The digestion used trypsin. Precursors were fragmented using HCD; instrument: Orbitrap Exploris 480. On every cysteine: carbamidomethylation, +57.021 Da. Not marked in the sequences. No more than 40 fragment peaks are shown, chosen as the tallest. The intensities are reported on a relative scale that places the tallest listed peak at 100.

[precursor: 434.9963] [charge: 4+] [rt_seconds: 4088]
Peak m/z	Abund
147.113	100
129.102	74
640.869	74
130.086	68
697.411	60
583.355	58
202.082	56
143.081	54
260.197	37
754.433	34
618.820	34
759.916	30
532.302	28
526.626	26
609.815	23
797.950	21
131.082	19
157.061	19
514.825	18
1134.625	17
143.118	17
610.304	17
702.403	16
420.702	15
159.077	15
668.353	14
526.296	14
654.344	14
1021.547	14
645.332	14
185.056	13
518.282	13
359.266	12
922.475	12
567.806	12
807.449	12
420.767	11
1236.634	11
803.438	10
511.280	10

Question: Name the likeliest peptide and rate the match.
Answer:
1. AASNLDHARIISEVLK (high)

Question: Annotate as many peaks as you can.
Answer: 147.113 y1, 260.197 y2, 359.266 y3, 514.825 y9^2, 583.355 y10^2, 640.869 y11^2, 697.411 y12^2, 754.433 y13^2, 797.950 y14^2, 532.302 y14^3, 143.081 b2, 129.102 y1-H2O, 130.086 y1-NH3, 131.082 internal-AS-CO, 159.077 internal-AS, 202.082 internal-SN

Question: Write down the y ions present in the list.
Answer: y1, y2, y3, y9, y10, y11, y12, y13 and y14.